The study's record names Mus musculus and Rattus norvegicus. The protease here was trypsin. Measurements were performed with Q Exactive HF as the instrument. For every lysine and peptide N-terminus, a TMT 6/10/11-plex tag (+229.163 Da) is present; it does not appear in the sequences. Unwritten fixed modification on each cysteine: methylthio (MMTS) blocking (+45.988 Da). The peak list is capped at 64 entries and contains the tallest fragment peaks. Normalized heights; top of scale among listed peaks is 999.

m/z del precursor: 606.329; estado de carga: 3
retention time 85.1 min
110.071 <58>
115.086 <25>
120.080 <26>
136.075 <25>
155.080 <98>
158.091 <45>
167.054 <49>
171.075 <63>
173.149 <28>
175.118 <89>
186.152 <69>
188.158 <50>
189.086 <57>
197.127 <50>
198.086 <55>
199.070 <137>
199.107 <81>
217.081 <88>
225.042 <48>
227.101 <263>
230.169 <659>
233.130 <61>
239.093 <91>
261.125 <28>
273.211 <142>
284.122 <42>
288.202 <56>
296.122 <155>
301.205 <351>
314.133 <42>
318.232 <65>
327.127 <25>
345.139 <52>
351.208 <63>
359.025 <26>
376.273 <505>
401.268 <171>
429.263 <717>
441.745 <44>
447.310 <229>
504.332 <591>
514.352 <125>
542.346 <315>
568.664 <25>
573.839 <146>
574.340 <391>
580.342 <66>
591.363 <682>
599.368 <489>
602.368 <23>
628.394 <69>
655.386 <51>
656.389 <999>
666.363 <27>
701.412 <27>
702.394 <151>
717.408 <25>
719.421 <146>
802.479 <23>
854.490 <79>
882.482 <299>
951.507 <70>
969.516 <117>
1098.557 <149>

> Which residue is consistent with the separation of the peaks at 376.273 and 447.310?
The gap equals 71.037 and corresponds to alanine (A), which has a residue mass of 71.037.

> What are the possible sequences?
AQIGGPESEQSGAK, probability 99%

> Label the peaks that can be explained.
- 376.27: y1 +K
- 447.31: y2 +A
- 504.33: y3 +G
- 591.36: y4 +S
- 719.42: y5 +Q
- 301.21: b1 +A
- 429.26: b2 +Q
- 542.35: b3 +I
- 599.37: b4 +G
- 656.39: b5 +G
- 882.48: b7 +PE
- 969.52: b8 +S
- 1098.56: b9 +E
- 574.34: y4-NH3
- 701.41: y5-H2O
- 702.39: y5-NH3
- 351.21: y5-H2O²⁺
- 951.51: b8-H2O
- 273.21: a1
- 401.27: a2
- 514.35: a3
- 628.39: a5
- 854.49: a7
- 155.08: int(GP)
- 189.09: int(ES-CO)
- 199.07: int(ES-H2O)
- 199.11: int(PE-CO)
- 217.08: int(ES)
- 227.10: int(PE)
- 284.12: int(GPE)
- 296.12: int(PES-H2O)
- 314.13: int(PES)
- 327.13: int(SEQ-H2O)
- 345.14: int(SEQ)
- 230.17: tag ion

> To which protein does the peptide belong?
Heat shock protein beta-1 (Hspb1, P42930, Rattus norvegicus), residues 193 to 206.